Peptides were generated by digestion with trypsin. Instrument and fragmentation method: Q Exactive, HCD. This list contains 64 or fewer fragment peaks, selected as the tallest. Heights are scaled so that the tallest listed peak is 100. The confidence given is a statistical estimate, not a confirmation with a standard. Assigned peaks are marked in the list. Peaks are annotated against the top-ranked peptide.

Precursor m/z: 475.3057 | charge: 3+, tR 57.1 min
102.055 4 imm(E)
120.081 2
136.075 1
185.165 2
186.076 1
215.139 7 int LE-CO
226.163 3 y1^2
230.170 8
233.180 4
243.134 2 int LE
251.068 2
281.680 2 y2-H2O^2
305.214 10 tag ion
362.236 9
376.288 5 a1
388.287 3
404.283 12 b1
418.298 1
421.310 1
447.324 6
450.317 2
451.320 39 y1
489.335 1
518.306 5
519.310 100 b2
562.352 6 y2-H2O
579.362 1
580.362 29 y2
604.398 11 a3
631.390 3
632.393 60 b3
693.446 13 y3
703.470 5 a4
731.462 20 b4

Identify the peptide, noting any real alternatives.
[+304.2071]-VDLVLEK[+304.2071] - 0.98